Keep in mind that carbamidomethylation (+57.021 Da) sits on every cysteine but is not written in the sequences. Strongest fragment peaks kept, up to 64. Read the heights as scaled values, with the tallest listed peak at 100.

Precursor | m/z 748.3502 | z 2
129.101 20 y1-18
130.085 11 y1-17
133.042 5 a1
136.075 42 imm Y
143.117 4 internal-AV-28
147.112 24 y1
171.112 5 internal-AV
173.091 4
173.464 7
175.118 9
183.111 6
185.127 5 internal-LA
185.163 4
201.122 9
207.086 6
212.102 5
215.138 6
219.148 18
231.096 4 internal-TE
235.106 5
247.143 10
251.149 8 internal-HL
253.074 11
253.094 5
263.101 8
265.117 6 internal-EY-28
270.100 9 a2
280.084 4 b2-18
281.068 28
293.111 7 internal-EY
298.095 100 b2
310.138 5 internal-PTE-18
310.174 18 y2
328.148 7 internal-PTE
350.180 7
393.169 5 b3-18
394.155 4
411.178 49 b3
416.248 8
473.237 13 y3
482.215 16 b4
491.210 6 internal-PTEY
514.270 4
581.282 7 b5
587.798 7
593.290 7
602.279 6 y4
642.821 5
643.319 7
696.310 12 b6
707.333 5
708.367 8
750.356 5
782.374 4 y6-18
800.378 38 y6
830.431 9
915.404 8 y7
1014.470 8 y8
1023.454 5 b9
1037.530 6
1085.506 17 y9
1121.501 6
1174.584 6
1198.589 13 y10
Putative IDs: {"CHLAVDPTEYYK": "99%"}
Modified residues: only the fixed ones
Elemental formula: C67H98N16O21S
Theoretical neutral mass: 1494.6813 Da
Precursor error: +3.0 ppm
Bond coverage: 9 of 11
Neutral mass: 1494.686 Da

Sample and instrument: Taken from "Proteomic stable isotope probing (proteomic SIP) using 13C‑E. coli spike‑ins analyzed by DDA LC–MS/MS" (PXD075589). Protease: trypsin. Instrument: Orbitrap Fusion, HCD.